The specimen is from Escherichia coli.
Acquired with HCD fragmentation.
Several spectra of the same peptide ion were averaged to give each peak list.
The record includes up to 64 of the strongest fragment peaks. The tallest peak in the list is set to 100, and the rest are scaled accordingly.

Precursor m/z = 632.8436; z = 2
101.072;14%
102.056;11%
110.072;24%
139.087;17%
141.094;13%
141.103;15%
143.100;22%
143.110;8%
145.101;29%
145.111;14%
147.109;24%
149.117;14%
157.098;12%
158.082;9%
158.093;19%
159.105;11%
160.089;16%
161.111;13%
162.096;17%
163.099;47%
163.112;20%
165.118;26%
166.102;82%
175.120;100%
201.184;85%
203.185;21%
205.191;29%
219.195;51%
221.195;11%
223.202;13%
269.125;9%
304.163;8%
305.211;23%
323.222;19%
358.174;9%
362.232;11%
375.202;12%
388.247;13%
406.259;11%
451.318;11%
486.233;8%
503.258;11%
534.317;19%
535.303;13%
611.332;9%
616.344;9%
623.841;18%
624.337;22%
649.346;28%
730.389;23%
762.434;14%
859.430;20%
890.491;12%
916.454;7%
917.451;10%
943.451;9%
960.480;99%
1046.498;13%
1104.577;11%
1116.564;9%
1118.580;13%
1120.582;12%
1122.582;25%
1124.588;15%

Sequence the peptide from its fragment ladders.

The neutral mass is 1263.673 Da for the 2+ precursor at m/z 632.8436.

y series from the C-terminal end, starting value H2O + H+ (19.018):
y1 175.120: +156.102 = R
y2 304.163: +129.043 = E
y3 375.202: +71.039 = A
y4 503.258: +128.056 = Q
y5 616.344: +113.086 = L/I
y6 730.389: +114.045 = N
y7 859.430: +129.041 = E
From the last y ion up to MH+: 405.25 = T with the terminal +304.21

The b ions, taken from the N-terminus, build up from a proton (1.007):
b1 406.259: +405.252 = T with the terminal +304.21
b2 535.303: +129.044 = E
b3 649.346: +114.043 = N
b4 762.434: +113.088 = L/I
b5 890.491: +128.057 = Q
Last b ion to whole peptide (MH+, less water): 356.18 = an unassigned stretch

The peptide comes out as [+304.2054]-TENLQAER, calculated mass 1263.673 Da. Caveat: nothing in these steps tells L from I.

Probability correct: 0.99
Peaks accounted for: [(101.072, "Imm-Q"), (102.056, "Imm-E"), (158.093, "y1-NH3"), (175.120, "y1"), (304.163, "y2"), (305.211, "intact tag"), (358.174, "y3-NH3"), (375.202, "y3"), (406.259, "b1"), (486.233, "y4-NH3"), (503.258, "y4"), (535.303, "b2"), (616.344, "y5"), (623.841, "precursor-H2O(2+)"), (624.337, "precursor-NH3(2+)"), (649.346, "b3"), (730.389, "y6"), (762.434, "b4"), (859.430, "y7"), (890.491, "b5")]